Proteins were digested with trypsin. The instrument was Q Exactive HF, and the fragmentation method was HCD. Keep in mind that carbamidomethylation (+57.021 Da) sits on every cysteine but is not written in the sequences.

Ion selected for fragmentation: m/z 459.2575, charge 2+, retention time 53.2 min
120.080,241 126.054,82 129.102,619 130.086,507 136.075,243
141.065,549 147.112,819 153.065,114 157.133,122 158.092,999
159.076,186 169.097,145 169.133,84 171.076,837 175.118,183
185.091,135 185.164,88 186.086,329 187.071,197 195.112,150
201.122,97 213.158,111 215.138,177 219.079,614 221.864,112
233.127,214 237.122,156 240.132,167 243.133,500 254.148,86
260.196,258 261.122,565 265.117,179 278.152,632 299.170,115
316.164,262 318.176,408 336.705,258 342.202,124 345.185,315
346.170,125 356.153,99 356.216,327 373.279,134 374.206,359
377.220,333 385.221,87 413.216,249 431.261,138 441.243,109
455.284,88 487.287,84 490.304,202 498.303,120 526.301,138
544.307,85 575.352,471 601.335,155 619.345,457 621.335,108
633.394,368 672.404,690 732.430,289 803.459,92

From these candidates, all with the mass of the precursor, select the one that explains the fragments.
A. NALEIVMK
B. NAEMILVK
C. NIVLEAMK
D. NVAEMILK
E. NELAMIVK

Option A: NALEIVMK.

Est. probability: 99%
What each peak is:
- y1, 147.112
- y2, 278.152
- y3, 377.220
- y4, 490.304
- y5, 619.345
- y6, 732.430
- y7, 803.459
- b2, 186.086
- b3, 299.170
- y1-H2O, 129.102
- y1-NH3, 130.086
- y2-NH3, 261.122
- y5-H2O, 601.335
- a2, 158.092
- internal-EIV, 342.202
- internal-LEI, 356.216
- internal-LEIV, 455.284